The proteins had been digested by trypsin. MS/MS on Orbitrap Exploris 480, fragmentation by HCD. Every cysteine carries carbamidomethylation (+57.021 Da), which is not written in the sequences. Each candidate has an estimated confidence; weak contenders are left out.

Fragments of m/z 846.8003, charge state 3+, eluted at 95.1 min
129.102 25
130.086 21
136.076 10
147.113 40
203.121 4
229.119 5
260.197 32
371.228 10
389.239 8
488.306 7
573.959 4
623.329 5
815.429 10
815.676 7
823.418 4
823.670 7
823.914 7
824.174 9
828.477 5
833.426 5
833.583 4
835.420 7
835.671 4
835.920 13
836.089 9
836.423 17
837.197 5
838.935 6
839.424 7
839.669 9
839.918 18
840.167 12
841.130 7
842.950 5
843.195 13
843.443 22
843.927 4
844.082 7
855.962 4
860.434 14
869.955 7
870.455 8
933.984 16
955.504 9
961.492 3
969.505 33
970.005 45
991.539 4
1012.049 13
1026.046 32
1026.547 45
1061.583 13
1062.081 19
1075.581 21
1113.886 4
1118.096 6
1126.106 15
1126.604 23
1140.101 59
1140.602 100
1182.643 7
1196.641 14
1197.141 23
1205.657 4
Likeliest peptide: MVRTINLYYNNRTVQAIVELK
Confidence: good
Molecular formula: C113H188N32O32S
Calculated mass: 2537.3788 Da
Precursor mass error: +0.1 ppm
Intensity explained: 62%
Bonds covered: 9 of 20
Residues the ladder does not order: M1-L7, Y9-V14
Fragment annotation: 129.102 -> y1-H2O+, 130.086 -> y1-NH3+, 136.076 -> Imm-Y, 147.113 -> y1+, 203.121 -> a2+, 260.197 -> y2+, 371.228 -> y3-H2O+, 389.239 -> y3+, 488.306 -> y4+, 828.477 -> b7+, 841.130 -> precursor-NH3+++, 855.962 -> y14++, 869.955 -> b14++, 870.455 -> b14++ isotope, 933.984 -> b15++, 969.505 -> b16++, 970.005 -> b16++ isotope, 991.539 -> b8+, 1026.046 -> b17++, 1026.547 -> b17++ isotope, 1075.581 -> b18++, 1140.101 -> b19++, 1140.602 -> b19++ isotope, 1196.641 -> b20++, 1197.141 -> b20++ isotope